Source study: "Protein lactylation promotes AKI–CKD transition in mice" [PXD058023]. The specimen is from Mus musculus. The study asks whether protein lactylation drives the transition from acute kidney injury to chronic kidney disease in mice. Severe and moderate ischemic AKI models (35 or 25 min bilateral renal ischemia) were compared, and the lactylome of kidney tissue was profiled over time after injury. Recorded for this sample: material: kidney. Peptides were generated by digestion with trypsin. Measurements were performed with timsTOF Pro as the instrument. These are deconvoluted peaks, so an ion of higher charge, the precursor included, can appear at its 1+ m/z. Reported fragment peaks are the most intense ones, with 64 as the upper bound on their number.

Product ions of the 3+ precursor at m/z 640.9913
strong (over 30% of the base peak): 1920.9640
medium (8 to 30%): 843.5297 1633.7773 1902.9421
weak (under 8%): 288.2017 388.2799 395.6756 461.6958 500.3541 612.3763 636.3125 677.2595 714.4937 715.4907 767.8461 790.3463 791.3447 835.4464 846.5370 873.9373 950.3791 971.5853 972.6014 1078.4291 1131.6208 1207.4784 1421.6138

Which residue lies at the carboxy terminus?
R, that is, arginine.

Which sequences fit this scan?
DHHTADLC[Carbamidomethyl]QEK[hydroxyisobutyryl]LVLR (prob. 0.90)

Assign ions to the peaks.
1920.96	p
843.53	y(6)
1633.78	b(13)
1421.61	b(11)
950.38	b(8)
767.85	b(12)^2+
971.59	y(7)
677.26	b(6)
1207.48	b(10)
1131.62	y(8)
288.20	y(2)
714.49	y(5)
500.35	y(4)
873.94	b(14)^2+
1078.43	b(9)
790.35	b(7)
395.68	b(7)^2+

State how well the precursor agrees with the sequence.
Expected m/z 640.9914; deviation -0.1 ppm.

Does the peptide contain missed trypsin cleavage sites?
No missed cleavages.